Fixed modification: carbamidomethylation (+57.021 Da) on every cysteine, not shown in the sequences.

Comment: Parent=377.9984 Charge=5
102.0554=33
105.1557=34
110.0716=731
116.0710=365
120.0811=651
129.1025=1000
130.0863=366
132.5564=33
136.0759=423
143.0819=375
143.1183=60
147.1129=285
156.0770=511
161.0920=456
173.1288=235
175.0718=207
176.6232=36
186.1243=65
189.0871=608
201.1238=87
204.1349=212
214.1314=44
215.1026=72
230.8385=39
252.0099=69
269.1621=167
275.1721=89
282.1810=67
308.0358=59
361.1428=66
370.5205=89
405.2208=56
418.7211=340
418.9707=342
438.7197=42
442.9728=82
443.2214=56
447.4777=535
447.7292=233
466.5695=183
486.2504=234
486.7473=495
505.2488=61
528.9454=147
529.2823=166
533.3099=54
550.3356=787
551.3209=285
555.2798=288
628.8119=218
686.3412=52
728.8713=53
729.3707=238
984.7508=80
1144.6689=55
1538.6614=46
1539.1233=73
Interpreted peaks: 147.1129 y1 +K | 204.1349 y2 +G | 275.1721 y3 +A | 405.2208 y7++ | 486.7473 y8++ +Y | 555.2798 y9++ +H | 370.5205 y9+++ | 628.8119 y10++ +F | 728.8713 y12++ +SL | 486.2504 y12+++ | 528.9454 y13+++ +K | 215.1026 b2 +VD | 129.1025 y1-H2O | 130.0863 y1-NH3 | 186.1243 y2-H2O | 110.0716 immonium H | 120.0811 immonium F | 136.0759 immonium Y | 529.2823 y13+++ isotope
Proposed peptide: VDSKSLFHYRQYSAGK
Posterior probability: 0.99
Alternatives: none found
Mods: none; Theoretical neutral mass: 1884.9482 Da; Share of listed intensity explained: 44%; Protein match: Carbamoyl-phosphate synthase [ammonia], mitochondrial (CPS1, P31327); Taxon: Homo sapiens; Neutral mass: 1884.956 Da

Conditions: Sample species: Homo sapiens. Experimental condition: method: Q Exactive, LC-MS/MS. The digesting enzyme was trypsin. Which fragmentation method? HCD.